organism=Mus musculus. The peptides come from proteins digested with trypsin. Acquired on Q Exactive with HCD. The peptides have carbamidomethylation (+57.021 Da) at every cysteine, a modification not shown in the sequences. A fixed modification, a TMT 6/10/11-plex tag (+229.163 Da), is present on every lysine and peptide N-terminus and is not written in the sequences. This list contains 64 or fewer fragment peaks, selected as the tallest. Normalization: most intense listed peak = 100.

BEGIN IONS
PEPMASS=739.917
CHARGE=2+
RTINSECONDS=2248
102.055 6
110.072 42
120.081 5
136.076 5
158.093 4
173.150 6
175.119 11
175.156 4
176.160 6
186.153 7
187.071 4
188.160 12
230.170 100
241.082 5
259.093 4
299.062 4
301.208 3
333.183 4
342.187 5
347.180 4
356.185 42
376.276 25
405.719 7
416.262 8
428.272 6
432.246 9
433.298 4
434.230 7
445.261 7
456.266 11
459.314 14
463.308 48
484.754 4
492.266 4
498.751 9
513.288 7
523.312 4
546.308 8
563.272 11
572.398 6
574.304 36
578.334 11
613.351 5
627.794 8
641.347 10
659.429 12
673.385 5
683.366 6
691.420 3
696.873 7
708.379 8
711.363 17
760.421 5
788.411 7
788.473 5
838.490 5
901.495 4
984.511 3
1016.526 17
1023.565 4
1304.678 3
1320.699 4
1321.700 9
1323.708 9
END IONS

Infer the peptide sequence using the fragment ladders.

Precursor: m/z 739.917; charge: 2+; neutral mass: 1477.819 Da.

y series | from C-terminus | start H2O + H+ (19.018):
y1 376.276: +357.258 = K(+229.16)
y2 463.308: +87.032 = S
y3 578.334: +115.026 = D
y4 691.420: +113.086 = L/I
y5 838.490: +147.070 = F
y7 1023.565: +185.075 = a gap, perhaps A + N, or G + Q
Interval from the last y ion to the full peptide (MH+): 455.26 = a gap, perhaps E + P, after taking off the terminal +229.16

From the N-terminus, the b series, with one proton (1.007) as its origin:
b2 456.266: +455.259 = a gap, perhaps E + P, after taking off the terminal +229.16
b3 513.288: +57.022 = G
b4 641.347: +128.059 = Q
b5 788.411: +147.064 = F
b6 901.495: +113.084 = L/I
b7 1016.526: +115.031 = D
Remainder from the last b ion to MH+ minus water: 444.29 = a gap, perhaps K(+229.16) + S

Together the steps give [455.259]GQFLDSK, with each open stretch written as its mass. Any L could be I.

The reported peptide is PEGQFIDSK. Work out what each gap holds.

The gap of 455.259 is [TMT6plex]-PE, calculated 455.258.
Its calculated mass is 1477.818 Da, and the precursor gives 1477.819.

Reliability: almost certain
What each peak is:
mz,ion
376.276,y(1)
463.308,y(2)
578.334,y(3)
691.420,y(4)
838.490,y(5)
1023.565,y(7)
456.266,b(2)
513.288,b(3)
641.347,b(4)
788.411,b(5)
901.495,b(6)
1016.526,b(7)
428.272,a(2)
613.351,a(4)
760.421,a(5)
102.055,E immonium
120.081,F immonium
230.170,cleaved tag